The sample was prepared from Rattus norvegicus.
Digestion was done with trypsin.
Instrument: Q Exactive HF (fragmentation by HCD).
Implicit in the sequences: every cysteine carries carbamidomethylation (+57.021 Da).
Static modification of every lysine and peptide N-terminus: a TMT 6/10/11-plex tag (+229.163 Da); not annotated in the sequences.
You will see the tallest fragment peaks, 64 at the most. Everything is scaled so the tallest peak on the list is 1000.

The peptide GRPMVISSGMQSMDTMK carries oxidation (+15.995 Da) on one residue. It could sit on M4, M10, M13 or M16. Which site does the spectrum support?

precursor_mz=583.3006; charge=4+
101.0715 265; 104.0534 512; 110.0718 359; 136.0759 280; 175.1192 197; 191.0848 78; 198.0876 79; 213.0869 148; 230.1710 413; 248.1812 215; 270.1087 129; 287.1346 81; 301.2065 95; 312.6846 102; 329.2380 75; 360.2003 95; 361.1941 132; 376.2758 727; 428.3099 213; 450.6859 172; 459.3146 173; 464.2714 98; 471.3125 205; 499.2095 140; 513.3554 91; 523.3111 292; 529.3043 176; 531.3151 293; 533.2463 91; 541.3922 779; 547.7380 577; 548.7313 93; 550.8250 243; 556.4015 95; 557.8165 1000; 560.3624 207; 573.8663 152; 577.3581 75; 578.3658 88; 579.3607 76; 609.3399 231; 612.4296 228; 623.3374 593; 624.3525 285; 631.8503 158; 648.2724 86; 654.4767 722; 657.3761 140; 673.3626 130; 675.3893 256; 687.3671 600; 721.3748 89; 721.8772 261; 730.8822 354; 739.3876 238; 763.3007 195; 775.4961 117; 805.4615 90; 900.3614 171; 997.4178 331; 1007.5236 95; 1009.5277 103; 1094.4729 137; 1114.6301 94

What is seen for y3^2+ at 312.6846 and y4 at 739.3876 fits M16 and does not fit M13. Fits M16, not M10: b10^2+ at 623.3374, b11^2+ at 687.3671 and b12^2+ at 730.8822. b9^2+ at 557.8165, b10^2+ at 623.3374 and b11^2+ at 687.3671 will fit M16 but will not fit M4. The modification lies on M16, hence GRPMVISSGMQSMDTM(+15.99)K.

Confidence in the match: 99%
Assigned peaks:
imm Q 101.0715
imm M 104.0534
tag ion 230.1710
y3^2+ 312.6846
y4-18^2+ 361.1941
y1 376.2758
y2-64 459.3146
y2 523.3111
b8^2+ 529.3043
b9^2+ 557.8165
y3-64 560.3624
b10^2+ 623.3374
y4-64 675.3893
b11^2+ 687.3671
y4-18 721.3748
b12-18^2+ 721.8772
b12^2+ 730.8822
y4 739.3876
b9 1114.6301
Likely co-fragmented peptide: VVIIPPHDDCTPR, charge 3, m/z 583.32; its peaks: y1 175.1192, b2 428.3099, b3 541.3922, b4 654.4767, y6 763.3007, y7 900.3614, y8 997.4178, y9 1094.4729